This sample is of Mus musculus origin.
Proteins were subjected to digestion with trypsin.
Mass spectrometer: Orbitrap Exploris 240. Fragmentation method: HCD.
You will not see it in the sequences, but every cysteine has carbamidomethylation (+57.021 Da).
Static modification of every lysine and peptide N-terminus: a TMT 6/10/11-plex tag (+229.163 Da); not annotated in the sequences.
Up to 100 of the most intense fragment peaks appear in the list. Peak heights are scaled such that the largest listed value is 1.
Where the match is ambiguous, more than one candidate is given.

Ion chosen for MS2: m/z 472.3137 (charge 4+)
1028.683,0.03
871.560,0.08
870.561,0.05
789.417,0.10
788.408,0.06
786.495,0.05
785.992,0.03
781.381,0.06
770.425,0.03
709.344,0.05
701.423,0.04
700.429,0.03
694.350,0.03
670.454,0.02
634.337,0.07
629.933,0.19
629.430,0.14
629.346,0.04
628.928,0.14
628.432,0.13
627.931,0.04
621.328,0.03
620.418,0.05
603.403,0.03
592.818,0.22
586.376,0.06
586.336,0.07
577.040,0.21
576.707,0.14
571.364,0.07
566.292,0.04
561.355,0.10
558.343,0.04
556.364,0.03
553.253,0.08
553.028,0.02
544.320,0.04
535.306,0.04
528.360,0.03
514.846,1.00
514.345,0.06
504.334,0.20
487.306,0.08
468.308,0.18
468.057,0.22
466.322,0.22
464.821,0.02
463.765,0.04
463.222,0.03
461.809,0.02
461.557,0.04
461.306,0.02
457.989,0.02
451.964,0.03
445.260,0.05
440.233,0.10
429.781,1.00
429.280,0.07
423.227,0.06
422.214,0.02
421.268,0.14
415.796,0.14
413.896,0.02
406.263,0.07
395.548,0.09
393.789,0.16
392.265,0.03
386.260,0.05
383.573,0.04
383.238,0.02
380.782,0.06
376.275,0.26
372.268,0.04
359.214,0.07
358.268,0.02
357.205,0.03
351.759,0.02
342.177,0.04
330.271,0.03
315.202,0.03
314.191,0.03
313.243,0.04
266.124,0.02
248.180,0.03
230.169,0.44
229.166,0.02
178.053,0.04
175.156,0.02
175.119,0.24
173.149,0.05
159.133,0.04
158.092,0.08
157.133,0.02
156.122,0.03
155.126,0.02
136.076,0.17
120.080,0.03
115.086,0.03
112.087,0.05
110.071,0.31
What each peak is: 376.275 [y1], 415.796 [y3(2+)], 466.322 [y4(2+)], 1028.683 [y5], 514.846 [y5(2+)], 372.268 [b2(2+)], 429.781 [b3(2+)], 421.268 [b3-NH3(2+)], 468.057 [precursor-NH3(4+)], 556.364 [internal PTK], 112.087 [imm R-NH3], 230.169 [whole tag], 468.308 [precursor-NH3(4+) isotope]
First choice: RKDPTKPK (confidence 95%)
PTMs: only the fixed ones
Molecular formula: C74[13C]16H156N18[15N]4O20
Calculated monoisotopic mass: 1885.2284 Da
Precursor mass error: -1.5 ppm
Bonds covered: 5 of 7
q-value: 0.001
Protein: Collagen alpha-1(XIV) chain (Col14a1, Q80X19)
Residues: 123-130
Species: Mus musculus
Observed mass: 1885.226 Da
Order not shown by the fragments: R1-K2, K6-P7